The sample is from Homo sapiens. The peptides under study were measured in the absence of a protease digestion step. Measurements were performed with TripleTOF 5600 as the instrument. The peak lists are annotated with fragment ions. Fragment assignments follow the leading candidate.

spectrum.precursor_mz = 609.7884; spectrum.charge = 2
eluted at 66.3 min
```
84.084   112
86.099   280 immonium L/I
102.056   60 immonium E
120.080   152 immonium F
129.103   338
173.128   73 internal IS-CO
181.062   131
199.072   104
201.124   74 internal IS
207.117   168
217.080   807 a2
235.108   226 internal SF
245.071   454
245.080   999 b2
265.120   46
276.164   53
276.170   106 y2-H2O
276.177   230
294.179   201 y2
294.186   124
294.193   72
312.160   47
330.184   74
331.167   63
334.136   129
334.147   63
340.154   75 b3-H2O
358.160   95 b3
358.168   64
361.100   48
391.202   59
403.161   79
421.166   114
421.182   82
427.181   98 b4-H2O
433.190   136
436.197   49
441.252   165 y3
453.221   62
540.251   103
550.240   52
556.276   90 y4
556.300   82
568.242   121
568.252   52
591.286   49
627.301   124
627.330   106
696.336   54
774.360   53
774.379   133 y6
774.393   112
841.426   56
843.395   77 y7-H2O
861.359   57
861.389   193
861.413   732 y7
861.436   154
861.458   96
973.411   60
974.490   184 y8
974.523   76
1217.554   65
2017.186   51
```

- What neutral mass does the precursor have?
  (m/z − 1.00728) × 2 = 1217.562 Da.

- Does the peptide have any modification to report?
  The answer is no.

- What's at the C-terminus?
  Phenylalanine, written F.

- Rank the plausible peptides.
  DEISFADFKF - 99%

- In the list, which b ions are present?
  b2 and b3.

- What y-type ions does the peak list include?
  y2, y3, y4, y6, y7 and y8.

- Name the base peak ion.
  At m/z 245.080: b2, corresponding to the first 2 residues (DE), charge 1+.